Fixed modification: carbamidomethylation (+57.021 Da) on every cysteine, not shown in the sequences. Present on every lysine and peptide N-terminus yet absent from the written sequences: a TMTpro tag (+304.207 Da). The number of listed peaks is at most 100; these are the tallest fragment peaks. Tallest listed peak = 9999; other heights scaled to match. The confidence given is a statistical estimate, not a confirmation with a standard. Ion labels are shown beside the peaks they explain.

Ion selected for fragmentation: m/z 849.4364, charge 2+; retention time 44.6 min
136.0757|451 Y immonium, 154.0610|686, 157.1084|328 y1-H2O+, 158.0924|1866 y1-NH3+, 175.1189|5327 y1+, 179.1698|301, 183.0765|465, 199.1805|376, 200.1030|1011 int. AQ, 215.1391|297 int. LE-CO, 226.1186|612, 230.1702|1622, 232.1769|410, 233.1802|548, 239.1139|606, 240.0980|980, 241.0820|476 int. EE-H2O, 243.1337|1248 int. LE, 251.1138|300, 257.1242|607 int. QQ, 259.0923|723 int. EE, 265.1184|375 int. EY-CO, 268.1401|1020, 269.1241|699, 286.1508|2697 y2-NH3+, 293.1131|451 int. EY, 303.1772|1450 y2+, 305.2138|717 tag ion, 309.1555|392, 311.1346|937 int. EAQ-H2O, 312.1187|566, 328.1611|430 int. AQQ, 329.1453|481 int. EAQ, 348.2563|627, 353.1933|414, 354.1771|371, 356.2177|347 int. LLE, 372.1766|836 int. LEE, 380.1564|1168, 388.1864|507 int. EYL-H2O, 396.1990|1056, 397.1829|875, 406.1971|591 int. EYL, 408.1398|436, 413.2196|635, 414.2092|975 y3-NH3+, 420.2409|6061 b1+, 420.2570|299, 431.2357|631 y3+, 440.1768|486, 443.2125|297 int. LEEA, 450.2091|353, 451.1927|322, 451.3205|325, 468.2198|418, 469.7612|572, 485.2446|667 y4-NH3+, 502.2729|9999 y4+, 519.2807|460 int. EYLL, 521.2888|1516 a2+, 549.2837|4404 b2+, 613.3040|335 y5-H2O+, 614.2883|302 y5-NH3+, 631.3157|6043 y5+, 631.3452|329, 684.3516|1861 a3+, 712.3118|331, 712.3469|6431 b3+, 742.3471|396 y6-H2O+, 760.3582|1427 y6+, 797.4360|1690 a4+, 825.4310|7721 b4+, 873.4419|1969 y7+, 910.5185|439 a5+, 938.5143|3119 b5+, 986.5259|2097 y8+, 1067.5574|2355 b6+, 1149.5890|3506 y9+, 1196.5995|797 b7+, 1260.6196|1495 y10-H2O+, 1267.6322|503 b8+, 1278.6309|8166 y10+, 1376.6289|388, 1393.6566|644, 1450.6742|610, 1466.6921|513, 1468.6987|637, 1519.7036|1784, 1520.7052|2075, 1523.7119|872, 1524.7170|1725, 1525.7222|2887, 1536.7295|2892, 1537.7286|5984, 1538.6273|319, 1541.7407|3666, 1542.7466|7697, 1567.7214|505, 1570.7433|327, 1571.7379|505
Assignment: DEYLLEEAQQR
Confidence: 0.99
Error: -0.6 ppm
Intensity explained: 65%
Backbone bonds with an ion: 10 of 10
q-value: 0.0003
Source protein: Protein Shroom2 (Shroom2, Q7TP36)
Residues: 1129-1139
Species: Rattus norvegicus
Order not shown by the fragments: none

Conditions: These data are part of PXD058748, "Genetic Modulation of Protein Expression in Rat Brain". The sample was prepared from Rattus norvegicus. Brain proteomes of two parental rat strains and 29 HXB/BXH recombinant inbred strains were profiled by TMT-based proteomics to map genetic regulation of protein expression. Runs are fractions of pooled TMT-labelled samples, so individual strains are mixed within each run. Sample conditions: material: whole brain. The enzyme used for digestion was trypsin. The peptide ions were fragmented by HCD; the mass spectrometer was Orbitrap Fusion.